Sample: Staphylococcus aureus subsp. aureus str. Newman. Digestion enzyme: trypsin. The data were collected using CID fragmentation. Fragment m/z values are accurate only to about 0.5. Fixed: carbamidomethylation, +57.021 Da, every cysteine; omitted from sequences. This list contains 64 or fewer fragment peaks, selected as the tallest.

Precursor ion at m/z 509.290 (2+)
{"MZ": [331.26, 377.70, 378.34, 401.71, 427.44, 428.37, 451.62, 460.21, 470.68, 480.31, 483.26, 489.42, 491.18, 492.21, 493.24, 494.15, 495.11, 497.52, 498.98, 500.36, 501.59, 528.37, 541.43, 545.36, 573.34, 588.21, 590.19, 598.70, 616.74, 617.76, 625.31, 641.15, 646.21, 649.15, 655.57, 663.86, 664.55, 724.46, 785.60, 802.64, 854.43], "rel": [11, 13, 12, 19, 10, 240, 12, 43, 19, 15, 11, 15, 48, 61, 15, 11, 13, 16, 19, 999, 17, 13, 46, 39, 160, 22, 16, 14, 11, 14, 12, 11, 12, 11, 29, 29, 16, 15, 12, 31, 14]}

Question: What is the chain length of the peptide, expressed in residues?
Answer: 9 residues in total.

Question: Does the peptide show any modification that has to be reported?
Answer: No.

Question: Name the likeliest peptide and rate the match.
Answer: {"QSFNIPALK": 0.99}

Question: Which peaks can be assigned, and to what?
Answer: y4+ at 428.37; y5+ at 541.43; y6+ at 655.57; y7+ at 802.64; b4-NH3+ at 460.21; b5-NH3+ at 573.34; prec-H2O++ at 500.36

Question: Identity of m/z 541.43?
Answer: m/z 541.43 is labelled y5+, which refers to the last 5 residues (IPALK), charge 1+.

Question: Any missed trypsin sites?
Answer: No, none.

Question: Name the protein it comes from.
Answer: Penicillin binding protein 2 (pbpB, A0A0H3KCS5), residues 453 to 461.

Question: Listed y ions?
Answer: y4, y5, y6 and y7.